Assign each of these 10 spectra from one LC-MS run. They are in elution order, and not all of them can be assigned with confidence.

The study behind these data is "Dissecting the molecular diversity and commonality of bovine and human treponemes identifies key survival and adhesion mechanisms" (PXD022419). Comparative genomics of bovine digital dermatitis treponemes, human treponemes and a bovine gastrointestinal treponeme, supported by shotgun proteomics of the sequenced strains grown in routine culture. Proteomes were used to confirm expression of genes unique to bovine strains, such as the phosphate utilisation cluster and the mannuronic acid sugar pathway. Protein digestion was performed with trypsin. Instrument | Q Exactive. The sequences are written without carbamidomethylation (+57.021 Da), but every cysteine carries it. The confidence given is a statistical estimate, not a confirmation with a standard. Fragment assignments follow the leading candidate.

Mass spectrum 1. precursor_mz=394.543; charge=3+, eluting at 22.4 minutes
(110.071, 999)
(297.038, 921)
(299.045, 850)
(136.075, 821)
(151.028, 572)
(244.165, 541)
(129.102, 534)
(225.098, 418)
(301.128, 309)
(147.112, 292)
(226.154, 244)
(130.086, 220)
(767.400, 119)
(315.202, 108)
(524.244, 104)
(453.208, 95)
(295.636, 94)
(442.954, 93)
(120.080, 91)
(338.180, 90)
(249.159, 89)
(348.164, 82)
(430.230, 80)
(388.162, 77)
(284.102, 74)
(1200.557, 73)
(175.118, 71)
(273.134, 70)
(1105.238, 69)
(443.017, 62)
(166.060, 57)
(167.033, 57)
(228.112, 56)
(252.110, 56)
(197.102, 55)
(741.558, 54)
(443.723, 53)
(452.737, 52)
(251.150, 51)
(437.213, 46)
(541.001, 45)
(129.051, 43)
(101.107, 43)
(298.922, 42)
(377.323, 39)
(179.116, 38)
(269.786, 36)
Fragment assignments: none
Possible peptides: no confident match

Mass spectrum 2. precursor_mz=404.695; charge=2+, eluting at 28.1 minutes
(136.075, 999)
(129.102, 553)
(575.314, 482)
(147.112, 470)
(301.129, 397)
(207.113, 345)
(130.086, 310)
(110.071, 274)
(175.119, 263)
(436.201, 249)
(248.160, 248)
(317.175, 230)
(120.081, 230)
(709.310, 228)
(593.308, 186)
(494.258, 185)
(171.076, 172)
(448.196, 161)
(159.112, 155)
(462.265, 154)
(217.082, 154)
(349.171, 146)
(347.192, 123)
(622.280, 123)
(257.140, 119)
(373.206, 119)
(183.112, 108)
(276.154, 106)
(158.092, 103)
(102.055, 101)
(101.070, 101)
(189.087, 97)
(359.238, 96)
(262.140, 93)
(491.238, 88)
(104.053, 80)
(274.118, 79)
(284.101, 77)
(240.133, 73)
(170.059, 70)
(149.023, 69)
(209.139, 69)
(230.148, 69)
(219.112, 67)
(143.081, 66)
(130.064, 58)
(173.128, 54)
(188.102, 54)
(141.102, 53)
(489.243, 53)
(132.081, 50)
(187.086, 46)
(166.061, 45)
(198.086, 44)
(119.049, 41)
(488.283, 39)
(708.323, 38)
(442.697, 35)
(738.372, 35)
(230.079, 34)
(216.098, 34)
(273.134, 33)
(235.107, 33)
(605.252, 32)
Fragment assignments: 129.102 y1-H2O, 130.086 y1-NH3, 147.112 y1, 159.112 a2, 262.140 y2, 349.171 y3, 436.201 y4, 605.252 y5-NH3, 622.280 y5, 709.310 y6
Possible peptides:
* VSWSSDK (high, 98%)
Mods: none
Theoretical neutral mass: 807.3763 Da
Explained intensity: 25%
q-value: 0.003
From protein: BIG2 domain-containing protein (HMPREF9195_01118, A0AA87TEW6)
Stretches of unproven order: none
Likely co-fragmented peptide: AYSELAR/2 at m/z 405.21, with 175.119 y1, 235.107 b2, 359.238 y3, 488.283 y4, 575.314 y5, 738.372 y6

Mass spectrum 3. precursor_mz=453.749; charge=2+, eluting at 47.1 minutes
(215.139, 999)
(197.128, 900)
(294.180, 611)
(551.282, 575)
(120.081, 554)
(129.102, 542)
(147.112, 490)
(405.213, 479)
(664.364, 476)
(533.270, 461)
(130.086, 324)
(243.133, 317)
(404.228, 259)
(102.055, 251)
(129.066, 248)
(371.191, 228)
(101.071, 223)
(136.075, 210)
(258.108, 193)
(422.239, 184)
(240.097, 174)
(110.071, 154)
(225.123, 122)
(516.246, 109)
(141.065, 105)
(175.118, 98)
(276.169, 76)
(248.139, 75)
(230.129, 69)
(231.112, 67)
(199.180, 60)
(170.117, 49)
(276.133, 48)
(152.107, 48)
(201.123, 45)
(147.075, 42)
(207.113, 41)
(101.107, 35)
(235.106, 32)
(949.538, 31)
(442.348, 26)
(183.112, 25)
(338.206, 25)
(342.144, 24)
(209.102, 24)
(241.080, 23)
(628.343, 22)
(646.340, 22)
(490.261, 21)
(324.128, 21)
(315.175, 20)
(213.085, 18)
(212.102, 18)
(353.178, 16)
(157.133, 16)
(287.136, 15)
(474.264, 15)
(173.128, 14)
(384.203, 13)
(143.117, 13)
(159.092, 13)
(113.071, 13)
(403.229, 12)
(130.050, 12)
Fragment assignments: 101.071 immonium Q, 101.107 immonium K, 102.055 a1, 120.081 immonium F, 129.102 y1-H2O, 130.086 y1-NH3, 147.112 y1, 215.139 a2, 225.123 b2-H2O, 240.097 internal-EQ-H2O, 243.133 b2, 248.139 internal-QF-CO, 258.108 internal-EQ, 276.133 internal-QF, 276.169 y2-H2O, 294.180 y2, 338.206 b3-H2O, 353.178 internal-LEQ-H2O, 371.191 internal-LEQ, 404.228 y3-H2O, 405.213 y3-NH3, 422.239 y3, 533.270 y4-H2O, 551.282 y4, 664.364 y5
Possible peptides:
* ELLEQFK (fairly high, 95%)
Mods: none
Theoretical neutral mass: 905.4858 Da
Explained intensity: 74%
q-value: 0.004
From protein: Benzoyl-CoA reductase, subunit C (HMPREF9195_01437, A0AA87NRR8)
Stretches of unproven order: E1-L2

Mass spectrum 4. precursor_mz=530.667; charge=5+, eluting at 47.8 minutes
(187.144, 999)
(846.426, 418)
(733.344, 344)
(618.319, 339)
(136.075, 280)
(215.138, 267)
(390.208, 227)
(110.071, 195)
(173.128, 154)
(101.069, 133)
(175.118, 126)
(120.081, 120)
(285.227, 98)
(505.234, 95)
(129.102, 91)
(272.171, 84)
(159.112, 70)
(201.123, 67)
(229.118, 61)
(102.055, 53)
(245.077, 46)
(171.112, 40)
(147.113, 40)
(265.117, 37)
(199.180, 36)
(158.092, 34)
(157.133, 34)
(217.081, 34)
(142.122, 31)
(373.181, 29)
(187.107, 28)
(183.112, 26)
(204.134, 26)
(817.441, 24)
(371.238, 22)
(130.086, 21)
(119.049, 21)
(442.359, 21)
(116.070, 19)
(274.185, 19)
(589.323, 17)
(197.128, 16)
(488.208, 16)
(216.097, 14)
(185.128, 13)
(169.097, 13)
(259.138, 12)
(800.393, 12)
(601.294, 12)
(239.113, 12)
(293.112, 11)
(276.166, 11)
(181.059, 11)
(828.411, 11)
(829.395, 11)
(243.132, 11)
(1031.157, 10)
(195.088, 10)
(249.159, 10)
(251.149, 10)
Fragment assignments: none
Possible peptides: unknown
A peptide near this m/z would explain some peaks: TLLDIDNTR/2 at m/z 530.78, with 175.118 y1, 215.138 b2, 276.166 y2, 390.208 y3, 505.234 y4, 618.319 y5, 733.344 y6, 846.426 y7

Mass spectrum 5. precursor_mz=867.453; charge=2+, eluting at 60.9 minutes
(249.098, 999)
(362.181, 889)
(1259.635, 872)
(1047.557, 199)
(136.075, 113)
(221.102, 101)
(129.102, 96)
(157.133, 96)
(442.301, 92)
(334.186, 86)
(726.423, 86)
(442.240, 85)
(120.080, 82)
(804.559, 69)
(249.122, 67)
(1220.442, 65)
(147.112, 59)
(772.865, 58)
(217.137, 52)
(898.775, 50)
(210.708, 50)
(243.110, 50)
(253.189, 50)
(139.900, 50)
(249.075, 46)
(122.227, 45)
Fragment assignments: 136.075 immonium Y, 221.102 a2, 243.110 internal-QN, 249.098 b2, 334.186 a3, 362.181 b3, 726.423 y6, 1047.557 y9, 1259.635 y11
Possible peptides:
* (pyro)-QHLLPDGYTPQNLVR (fairly high, 90%)
Mods: cyclisation to pyroglutamate on the N-terminus
Theoretical neutral mass: 1732.8897 Da
Explained intensity: 75%
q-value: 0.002
From protein: D-alanyl-D-alanine carboxypeptidase-like core domain-containing protein (HMPREF9195_01706, A0AA87NRB9)
Stretches of unproven order: Q1-H2, P5-D6, G7-T9, P10-R15

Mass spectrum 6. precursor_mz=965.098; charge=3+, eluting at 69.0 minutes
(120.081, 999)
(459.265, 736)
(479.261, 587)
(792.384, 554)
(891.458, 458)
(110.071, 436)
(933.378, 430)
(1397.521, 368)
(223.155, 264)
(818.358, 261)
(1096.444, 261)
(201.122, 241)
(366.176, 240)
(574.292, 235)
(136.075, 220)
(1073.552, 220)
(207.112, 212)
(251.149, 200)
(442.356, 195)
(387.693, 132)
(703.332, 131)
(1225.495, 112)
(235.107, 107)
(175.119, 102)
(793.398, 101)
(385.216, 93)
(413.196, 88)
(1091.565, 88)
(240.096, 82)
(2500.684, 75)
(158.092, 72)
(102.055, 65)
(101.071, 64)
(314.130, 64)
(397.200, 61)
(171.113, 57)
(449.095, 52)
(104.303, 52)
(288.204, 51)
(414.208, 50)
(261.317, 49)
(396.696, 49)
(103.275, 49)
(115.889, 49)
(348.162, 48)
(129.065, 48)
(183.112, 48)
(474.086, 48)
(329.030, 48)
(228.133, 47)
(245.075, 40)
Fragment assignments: none
Possible peptides: no confident match
A peptide near this m/z would explain some peaks: HIDLPTDVLSFEQGDEYDDEDGNLR/3 at m/z 964.76, with 175.119 y1, 251.149 b2, 288.204 y2, 366.176 b3, 459.265 y4, 479.261 b4, 574.292 y5, 703.332 y6, 792.384 b7, 891.458 b8, 1225.495 y10

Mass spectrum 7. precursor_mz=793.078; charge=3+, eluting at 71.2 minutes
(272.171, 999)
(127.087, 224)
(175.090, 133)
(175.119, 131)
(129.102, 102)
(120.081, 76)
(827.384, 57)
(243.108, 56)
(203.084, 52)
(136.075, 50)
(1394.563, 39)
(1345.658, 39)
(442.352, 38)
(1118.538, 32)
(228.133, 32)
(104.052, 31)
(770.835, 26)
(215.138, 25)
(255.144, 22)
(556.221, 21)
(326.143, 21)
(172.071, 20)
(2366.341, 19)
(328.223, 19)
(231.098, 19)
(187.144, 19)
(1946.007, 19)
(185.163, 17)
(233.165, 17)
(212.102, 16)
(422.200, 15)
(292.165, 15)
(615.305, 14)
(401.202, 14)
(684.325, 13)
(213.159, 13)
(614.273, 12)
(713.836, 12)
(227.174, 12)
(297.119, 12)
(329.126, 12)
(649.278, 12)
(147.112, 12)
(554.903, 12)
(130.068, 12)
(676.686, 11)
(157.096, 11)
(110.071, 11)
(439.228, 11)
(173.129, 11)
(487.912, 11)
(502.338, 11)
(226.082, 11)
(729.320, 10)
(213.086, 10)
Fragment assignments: 104.052 immonium M, 120.081 immonium F, 129.102 internal-GV-CO, 136.075 immonium Y, 157.096 internal-GV, 172.071 internal-NG, 175.090 a2, 175.119 y1, 187.144 internal-TI-CO, 203.084 b2, 213.086 internal-PD, 215.138 internal-TI, 227.174 internal-IL, 228.133 internal-GVA, 243.108 internal-NGA, 255.144 y2-NH3, 272.171 y2, 292.165 internal-YK, 328.223 internal-TIL, 556.221 internal-PDIDD, 615.305 y5, 827.384 y7, 1118.538 y9, 1345.658 y12
Possible peptides:
* AMNGATILFLGVAYKPDIDDPR (fairly high, 90%)
Mods: none
Theoretical neutral mass: 2376.2148 Da
Explained intensity: 74%
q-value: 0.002
Stretches of unproven order: A1-M2, N3-L10, G11-A13, Y14-K15, P16-D17, I18-D20

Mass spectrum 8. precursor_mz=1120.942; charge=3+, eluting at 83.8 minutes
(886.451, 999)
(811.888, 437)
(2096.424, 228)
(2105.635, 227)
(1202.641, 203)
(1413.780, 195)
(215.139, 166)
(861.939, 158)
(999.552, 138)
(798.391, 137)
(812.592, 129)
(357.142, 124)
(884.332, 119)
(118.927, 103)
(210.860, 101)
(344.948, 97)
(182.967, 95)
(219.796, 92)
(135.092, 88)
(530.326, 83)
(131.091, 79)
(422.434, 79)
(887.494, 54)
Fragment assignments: 215.139 b2, 530.326 y4, 811.888 b14 2+, 886.451 y8, 999.552 y9, 1413.780 y13
Possible peptides:
* TIYSTIDKETVENQVILIVTTLPSGDIEIR (low, 60%)
* anything else (low, 40%)

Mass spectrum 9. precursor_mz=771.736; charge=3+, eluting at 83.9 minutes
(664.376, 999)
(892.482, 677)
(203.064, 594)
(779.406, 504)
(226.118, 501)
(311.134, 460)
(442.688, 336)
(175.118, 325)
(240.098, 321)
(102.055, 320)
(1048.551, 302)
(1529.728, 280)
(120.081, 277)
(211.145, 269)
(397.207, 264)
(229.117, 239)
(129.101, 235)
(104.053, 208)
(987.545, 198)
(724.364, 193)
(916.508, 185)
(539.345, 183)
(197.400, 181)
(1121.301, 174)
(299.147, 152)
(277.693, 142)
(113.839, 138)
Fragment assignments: none
Possible peptides: unassigned

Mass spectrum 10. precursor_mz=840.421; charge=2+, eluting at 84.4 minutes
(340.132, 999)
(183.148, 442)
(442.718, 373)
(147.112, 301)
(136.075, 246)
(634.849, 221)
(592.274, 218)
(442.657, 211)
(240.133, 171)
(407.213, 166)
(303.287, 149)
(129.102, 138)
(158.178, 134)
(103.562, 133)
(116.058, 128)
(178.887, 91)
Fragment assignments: none
Possible peptides: unassigned